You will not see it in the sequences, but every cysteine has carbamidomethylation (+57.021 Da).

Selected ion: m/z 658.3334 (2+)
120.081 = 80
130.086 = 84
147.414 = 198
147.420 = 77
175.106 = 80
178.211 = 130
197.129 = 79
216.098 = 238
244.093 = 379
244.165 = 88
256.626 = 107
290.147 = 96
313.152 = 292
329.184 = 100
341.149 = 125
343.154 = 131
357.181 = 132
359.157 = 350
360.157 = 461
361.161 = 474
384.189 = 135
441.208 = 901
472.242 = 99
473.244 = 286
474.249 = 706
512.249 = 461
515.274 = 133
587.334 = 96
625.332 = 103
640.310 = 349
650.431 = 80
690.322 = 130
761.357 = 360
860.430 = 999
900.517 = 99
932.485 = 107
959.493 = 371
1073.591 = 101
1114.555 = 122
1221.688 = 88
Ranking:
* GADLVVAWVDDR (99%)
Modified residues: none
Theoretical neutral mass: 1314.6568 Da
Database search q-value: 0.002
Observed mass: 1314.652 Da
Matched peaks:
ion	m/z
y_7	860.430
b_3	244.093
y_8	959.493
y_6	761.357
a_3	216.098
b_4	357.181
y_5	690.322
a_4	329.184
y_2	290.147

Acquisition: The study covers Spodoptera frugiperda and Trichoplusia ni. Sample details: strain: High Five; material: cells; extract: tryptic peptides, high pH reversed-phase prefractionated; method: MaxQuant Andromeda peak list, HCD FTMS. Digested with trypsin. The peak lists were processed by MaxQuant, which moves fragments of known charge to their 1+ m/z.